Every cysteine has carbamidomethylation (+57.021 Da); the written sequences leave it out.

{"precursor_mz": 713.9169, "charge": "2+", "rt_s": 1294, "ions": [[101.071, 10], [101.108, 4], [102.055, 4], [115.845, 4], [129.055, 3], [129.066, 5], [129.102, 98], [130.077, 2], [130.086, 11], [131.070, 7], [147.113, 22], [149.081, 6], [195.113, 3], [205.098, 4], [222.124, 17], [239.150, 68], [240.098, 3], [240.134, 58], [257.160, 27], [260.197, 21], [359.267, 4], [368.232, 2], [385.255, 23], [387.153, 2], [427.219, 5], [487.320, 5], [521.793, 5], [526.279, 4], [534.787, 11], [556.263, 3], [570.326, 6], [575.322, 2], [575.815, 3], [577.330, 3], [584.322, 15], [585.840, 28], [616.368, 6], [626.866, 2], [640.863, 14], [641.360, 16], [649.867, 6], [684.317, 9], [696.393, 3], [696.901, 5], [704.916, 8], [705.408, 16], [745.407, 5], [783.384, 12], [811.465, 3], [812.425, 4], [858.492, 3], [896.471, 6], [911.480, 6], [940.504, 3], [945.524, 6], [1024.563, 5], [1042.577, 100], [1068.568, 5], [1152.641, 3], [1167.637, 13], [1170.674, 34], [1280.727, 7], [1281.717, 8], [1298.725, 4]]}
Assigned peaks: 147.113 is y1 +K, 260.197 is y2 +I, 359.267 is y3 +V, 487.320 is y4 +Q, 616.368 is y5 +E, 745.407 is y6 +E, 858.492 is y7 +L, 945.524 is y8 +S, 1042.577 is y9 +P, 521.793 is y9^2, 1170.674 is y10 +K, 585.840 is y10^2, 1298.725 is y11 +Q, 649.867 is y11^2, 257.160 is b2 +KQ, 385.255 is b3 +K, 811.465 is b7, 940.504 is b8 +E, 1068.568 is b9 +Q, 534.787 is b9^2, 1167.637 is b10 +V, 584.322 is b10^2, 1280.727 is b11 +I, 640.863 is b11^2, 129.102 is y1-H2O, 130.086 is y1-NH3, 1024.563 is y9-H2O, 577.330 is y10-NH3^2, 641.360 is y11-NH3^2, 239.150 is b2-H2O, 240.134 is b2-NH3, 368.232 is b3-NH3, 526.279 is b9-NH3^2, 575.322 is b10-H2O^2, 101.108 is a1, 704.916 is p-H2O^2, 705.408 is p-NH3^2, 387.153 is int EEQ, 427.219 is int PSLE, 556.263 is int PSLEE, 684.317 is int PSLEEQ, 101.071 is imm(Q), 102.055 is imm(E)
Assignment: KQKPSLEEQVIK, probability 0.99
Chemical formula: C63H111N17O20
Error: +0.1 ppm
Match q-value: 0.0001
Neutral mass: 1425.819 Da

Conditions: The sample was taken from Mus musculus. Experimental condition: strain: B16F10; material: cells; genotype: stable expression of TurboID-MFN2; extract: streptavidin pull-down of biotinylated proteins. Peptides were produced with trypsin as the protease. Recorded with HCD fragmentation (instrument: Q Exactive).